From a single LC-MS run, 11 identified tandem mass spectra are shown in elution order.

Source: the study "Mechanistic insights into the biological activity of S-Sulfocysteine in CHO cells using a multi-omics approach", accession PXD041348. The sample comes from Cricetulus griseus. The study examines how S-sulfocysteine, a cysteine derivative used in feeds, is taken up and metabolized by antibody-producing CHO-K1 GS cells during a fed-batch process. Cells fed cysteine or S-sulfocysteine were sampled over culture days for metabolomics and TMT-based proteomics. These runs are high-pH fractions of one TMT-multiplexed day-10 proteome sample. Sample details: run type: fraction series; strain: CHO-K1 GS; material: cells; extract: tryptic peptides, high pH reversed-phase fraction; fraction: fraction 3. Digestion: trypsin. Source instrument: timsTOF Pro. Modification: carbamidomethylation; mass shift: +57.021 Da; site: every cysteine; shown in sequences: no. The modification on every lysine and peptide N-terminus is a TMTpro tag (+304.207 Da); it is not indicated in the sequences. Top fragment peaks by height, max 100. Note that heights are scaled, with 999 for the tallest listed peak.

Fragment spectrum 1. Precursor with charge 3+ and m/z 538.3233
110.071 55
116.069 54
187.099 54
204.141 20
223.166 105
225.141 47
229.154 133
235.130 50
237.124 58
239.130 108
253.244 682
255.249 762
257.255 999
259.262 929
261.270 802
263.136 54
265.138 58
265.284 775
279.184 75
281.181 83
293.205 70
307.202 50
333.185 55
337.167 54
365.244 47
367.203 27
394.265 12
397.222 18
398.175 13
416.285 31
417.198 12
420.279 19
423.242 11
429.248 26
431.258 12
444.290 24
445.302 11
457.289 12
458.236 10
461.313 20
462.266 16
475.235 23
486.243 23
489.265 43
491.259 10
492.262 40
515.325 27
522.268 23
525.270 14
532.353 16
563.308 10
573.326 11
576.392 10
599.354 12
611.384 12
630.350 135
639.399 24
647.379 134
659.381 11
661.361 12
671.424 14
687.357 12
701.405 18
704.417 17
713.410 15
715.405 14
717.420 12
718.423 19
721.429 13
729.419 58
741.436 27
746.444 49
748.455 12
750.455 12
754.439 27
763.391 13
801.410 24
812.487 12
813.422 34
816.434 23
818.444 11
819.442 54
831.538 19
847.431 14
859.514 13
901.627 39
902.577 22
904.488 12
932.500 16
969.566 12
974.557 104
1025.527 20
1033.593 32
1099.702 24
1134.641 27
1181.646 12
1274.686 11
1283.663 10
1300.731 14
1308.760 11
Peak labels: y3 639.399 | b1 461.313 | b2 532.353 | b3 647.379 | b4 746.444 | b6 974.557 | y8-H2O 1134.641 | b2-NH3 515.325 | b3-NH3 630.350 | b4-NH3 729.419
Putative peptide: RADVLDSTK
Match probability: 90%
Precursor mass error: +2.4 ppm
Bonds covered: 5 of 8

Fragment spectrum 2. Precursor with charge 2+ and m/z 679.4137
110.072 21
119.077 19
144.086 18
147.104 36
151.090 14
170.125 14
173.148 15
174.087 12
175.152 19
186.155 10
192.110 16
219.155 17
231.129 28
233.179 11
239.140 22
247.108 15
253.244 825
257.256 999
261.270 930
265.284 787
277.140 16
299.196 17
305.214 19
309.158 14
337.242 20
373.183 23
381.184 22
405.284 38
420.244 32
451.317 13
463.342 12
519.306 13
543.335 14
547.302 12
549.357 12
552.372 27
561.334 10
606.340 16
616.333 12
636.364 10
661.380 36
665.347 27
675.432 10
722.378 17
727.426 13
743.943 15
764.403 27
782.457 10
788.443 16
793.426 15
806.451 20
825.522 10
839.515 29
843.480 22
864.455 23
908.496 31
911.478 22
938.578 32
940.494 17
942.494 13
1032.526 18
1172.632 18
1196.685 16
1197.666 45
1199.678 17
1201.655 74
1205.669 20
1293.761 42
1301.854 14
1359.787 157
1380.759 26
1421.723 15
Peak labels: y1 451.317 | y2 552.372 | y5 839.515 | y6 938.578 | b1 420.244 | b2 519.306 | b3 606.340 | b5 806.451 | b5-H2O 788.443 | whole tag 305.214
Putative peptide: DVSSLTK
Match probability: 90%
Precursor mass error: +1.4 ppm
Bonds covered: 5 of 6

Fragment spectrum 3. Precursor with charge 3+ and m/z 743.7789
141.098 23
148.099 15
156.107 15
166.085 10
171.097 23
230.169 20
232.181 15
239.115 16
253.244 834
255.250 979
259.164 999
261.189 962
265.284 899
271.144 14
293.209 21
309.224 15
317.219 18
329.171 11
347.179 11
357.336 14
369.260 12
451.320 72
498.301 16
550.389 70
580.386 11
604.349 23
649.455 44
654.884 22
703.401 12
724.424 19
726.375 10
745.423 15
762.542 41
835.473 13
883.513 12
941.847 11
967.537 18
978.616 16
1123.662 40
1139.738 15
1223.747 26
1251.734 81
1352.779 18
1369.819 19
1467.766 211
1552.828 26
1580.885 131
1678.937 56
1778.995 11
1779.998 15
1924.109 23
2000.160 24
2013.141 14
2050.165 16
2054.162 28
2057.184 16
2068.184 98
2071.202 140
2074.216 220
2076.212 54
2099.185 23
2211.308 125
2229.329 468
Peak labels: y1 451.320 | y2 550.389 | y3 649.455 | y4 762.542 | y6 978.616 | b1²⁺ 369.260 | b3²⁺ 498.301 | b4 1123.662 | b5 1251.734 | b6 1352.779 | b7 1467.766 | b8 1580.885 | b10 1778.995 | prec 2229.329 | b10+i 1779.998
Putative peptide: KEEQQTDLVVK
Match probability: 90%
Precursor mass error: -2.2 ppm
Bonds covered: 9 of 10

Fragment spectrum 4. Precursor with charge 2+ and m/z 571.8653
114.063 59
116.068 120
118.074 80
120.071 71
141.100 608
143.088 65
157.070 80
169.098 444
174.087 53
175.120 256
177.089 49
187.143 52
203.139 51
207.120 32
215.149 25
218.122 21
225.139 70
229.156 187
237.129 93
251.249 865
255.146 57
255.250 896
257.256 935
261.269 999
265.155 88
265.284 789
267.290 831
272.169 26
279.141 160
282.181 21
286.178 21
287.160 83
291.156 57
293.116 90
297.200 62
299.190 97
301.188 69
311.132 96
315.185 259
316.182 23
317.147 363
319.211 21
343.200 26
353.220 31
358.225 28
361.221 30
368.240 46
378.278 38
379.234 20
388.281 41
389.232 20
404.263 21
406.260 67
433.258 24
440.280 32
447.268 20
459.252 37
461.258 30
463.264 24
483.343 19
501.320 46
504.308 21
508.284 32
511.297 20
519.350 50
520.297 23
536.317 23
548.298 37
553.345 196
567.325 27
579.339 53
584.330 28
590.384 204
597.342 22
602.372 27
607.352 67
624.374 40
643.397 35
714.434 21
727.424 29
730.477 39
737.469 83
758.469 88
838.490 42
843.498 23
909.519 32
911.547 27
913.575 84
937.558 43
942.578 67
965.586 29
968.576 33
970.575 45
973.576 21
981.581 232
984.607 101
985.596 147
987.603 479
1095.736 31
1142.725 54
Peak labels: y1 175.120 | y2 272.169 | y5 553.345 | y6 624.374 | y7 737.469 | b1 406.260 | b2 519.350 | b3 590.384 | b5 758.469 | y2-NH3 255.146 | y5-NH3 536.317 | y6-NH3 607.352 | a5 730.477 | prec 1142.725
Putative peptide: TIAPALPR
Match probability: 90%
Precursor mass error: +1.5 ppm
Bonds covered: 6 of 7

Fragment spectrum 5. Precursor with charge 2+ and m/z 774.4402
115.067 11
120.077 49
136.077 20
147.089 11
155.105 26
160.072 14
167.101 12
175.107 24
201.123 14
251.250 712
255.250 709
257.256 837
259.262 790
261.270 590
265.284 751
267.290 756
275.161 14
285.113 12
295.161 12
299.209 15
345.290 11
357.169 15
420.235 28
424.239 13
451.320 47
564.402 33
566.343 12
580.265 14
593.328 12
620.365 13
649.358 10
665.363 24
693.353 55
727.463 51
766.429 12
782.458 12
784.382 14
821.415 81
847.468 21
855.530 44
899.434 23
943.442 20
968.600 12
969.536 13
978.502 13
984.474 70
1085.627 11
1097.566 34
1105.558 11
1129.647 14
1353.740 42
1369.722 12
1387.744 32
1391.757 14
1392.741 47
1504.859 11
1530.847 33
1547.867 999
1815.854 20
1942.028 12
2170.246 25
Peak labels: y1 451.320 | y2 564.402 | y3 727.463 | y4 855.530 | y5 968.600 | b1 420.235 | b2 580.265 | b3 693.353 | b4 821.415 | b5 984.474 | b6 1097.566 | a3 665.363 | prec 1547.867 | imm Y 136.077
Putative peptide: DCIQYIK
Match probability: 90%
Precursor mass error: -1.0 ppm
Bonds covered: 6 of 6

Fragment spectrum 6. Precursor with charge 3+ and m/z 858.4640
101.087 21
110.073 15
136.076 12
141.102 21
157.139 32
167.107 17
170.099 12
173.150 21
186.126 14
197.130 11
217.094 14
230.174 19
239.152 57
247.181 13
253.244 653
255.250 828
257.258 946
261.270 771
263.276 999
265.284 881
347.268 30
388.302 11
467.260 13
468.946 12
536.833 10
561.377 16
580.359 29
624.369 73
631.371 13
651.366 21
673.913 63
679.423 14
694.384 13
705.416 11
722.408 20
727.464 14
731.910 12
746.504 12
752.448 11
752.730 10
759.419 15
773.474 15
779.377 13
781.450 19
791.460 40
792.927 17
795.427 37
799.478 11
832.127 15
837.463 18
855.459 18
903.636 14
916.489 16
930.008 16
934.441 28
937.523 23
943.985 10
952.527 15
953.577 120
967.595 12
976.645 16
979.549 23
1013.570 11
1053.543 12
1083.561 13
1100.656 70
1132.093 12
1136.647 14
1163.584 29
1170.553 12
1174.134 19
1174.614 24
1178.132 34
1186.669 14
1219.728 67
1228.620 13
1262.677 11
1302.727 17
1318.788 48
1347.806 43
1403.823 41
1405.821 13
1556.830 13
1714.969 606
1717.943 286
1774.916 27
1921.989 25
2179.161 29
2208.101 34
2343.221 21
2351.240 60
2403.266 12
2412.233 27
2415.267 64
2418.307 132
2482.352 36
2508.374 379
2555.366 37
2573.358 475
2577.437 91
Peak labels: y2 580.359 | y5 855.459 | y8 1170.553 | b3 953.577 | b4 1100.656 | b5²⁺ 624.369 | b6²⁺ 673.913 | b7 1403.823 | y5-CH4SO 791.460 | y9-CH4SO 1163.584 | b8-NH3²⁺ 722.408 | prec 2573.358
Putative peptide: KTDFFVGGEEGM[Oxidation]AEK
Match probability: 90%
Precursor mass error: +1.4 ppm
Bonds covered: 7 of 14

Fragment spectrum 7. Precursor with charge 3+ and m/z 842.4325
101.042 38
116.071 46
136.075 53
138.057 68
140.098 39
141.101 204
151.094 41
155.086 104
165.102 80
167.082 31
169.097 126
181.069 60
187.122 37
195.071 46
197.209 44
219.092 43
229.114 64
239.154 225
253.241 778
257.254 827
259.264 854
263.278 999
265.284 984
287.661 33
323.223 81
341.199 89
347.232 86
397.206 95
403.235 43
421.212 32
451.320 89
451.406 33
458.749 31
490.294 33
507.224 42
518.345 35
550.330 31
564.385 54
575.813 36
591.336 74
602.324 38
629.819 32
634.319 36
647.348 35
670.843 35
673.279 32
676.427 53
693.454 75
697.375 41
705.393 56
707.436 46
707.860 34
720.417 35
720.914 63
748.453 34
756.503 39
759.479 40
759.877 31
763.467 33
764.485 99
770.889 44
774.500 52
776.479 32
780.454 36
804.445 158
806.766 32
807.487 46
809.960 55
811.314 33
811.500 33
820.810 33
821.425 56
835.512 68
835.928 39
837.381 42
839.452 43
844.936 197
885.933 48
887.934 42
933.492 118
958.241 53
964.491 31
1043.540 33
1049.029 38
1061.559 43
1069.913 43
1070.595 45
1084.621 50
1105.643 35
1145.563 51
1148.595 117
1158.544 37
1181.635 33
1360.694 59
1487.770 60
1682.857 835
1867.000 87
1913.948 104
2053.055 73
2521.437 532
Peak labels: y1 451.320 | y3 693.454 | y3²⁺ 347.232 | y4 764.485 | y5 835.512 | b2 490.294 | b3 591.336 | b4 705.393 | b5 804.445 | b6 933.492 | b7 1061.559 | b8 1148.595 | y3-NH3 676.427 | y9-NH3 1360.694 | b7-H2O 1043.540
Putative peptide: NATNVEQSFM[Oxidation]TM[Oxidation]AAEIK
Match probability: 90%
Precursor mass error: -1.7 ppm
Bonds covered: 11 of 16

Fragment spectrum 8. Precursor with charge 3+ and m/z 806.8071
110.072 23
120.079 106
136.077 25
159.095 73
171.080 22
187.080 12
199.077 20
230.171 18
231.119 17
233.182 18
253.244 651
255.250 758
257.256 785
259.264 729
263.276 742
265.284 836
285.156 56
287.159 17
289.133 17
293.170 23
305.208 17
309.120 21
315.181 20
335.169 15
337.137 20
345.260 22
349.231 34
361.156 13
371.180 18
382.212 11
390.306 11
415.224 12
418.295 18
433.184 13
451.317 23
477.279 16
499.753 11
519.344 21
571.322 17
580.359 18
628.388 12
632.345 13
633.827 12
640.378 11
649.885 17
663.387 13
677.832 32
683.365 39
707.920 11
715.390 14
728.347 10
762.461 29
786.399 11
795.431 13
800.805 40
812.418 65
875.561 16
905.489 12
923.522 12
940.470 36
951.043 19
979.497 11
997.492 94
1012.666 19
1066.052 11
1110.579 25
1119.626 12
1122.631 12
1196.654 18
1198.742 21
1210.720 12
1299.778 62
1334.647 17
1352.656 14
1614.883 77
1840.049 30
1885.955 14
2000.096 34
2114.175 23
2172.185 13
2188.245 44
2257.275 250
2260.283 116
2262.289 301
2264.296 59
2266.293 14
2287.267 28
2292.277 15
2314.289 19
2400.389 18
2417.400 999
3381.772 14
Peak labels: y1 451.317 | y2 580.359 | y3 1012.666 | y4 1198.742 | y5 1299.778 | y6²⁺ 707.920 | b1 418.295 | b2 519.344 | b4 663.387 | b5 762.461 | b6 875.561 | b8 1119.626 | a1 390.306 | prec-H2O³⁺ 800.805
Putative peptide: LTGSVLEDTWKEK
Match probability: 90%
Precursor mass error: +0.3 ppm
Bonds covered: 11 of 12

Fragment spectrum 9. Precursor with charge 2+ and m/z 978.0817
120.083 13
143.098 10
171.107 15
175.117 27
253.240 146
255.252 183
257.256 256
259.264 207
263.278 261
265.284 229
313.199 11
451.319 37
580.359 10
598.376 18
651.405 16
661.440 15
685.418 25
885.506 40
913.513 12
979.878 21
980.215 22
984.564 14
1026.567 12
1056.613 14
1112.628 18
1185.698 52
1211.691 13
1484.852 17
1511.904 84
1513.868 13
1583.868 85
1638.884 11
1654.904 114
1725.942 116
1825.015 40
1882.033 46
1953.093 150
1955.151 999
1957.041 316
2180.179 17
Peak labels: y1 451.319 | y2 580.359 | y3 651.405 | prec 1955.151
Putative peptide: ELITTELSLAEK
Match probability: 90%
Precursor mass error: +0.3 ppm
Bonds covered: 3 of 11

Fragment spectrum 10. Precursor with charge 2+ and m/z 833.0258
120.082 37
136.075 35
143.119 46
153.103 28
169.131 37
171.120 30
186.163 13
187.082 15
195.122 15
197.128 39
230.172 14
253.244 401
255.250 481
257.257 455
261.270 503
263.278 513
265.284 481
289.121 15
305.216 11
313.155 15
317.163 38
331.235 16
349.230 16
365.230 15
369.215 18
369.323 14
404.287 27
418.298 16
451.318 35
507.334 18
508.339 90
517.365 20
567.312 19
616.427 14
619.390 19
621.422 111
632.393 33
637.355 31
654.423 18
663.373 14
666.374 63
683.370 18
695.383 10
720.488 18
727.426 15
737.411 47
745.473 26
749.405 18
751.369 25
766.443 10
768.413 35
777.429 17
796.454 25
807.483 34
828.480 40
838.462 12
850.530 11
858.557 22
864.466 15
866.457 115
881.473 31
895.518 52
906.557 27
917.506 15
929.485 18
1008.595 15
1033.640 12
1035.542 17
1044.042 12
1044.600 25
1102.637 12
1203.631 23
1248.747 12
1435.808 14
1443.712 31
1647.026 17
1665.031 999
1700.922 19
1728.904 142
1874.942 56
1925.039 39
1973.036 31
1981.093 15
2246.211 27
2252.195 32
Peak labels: y1 451.318 | y3 621.422 | y5 807.483 | y7 1033.640 | b1 418.298 | b2 517.365 | b3 632.393 | b4 745.473 | b5 858.557 | prec 1665.031
Putative peptide: LVDLLGEGLK
Match probability: 90%
Precursor mass error: +0.1 ppm
Bonds covered: 7 of 9

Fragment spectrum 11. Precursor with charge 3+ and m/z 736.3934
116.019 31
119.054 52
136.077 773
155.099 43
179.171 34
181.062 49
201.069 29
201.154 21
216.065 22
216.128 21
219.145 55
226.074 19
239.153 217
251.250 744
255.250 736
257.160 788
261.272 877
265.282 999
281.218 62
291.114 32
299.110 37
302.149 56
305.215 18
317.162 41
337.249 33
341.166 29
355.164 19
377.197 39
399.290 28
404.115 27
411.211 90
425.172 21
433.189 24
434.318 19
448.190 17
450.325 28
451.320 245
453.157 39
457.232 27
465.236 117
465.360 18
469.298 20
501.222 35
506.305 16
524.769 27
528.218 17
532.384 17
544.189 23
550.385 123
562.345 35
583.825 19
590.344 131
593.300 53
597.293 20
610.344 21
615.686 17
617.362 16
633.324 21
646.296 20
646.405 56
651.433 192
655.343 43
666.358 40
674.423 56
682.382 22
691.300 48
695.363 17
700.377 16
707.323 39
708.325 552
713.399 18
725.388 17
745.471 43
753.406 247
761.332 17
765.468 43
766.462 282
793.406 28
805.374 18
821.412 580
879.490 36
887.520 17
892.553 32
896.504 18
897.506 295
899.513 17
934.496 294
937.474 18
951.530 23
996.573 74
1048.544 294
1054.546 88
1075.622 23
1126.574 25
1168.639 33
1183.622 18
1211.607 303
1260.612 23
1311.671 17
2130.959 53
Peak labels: y1 451.320 | y2 550.385 | y3 651.433 | y4 766.462 | y5 897.506 | y6 996.573 | b1 465.236 | b2 593.300 | b3 708.325 | b4 821.412 | b5 934.496 | b6 1048.544 | b7 1211.607 | y5-H2O 879.490 | b3-NH3 691.300 | imm Y 136.077 | whole tag 305.215
Putative peptide: CQDLLNYVMDTVK
Match probability: 99%
Precursor mass error: -1.8 ppm
Bonds covered: 12 of 12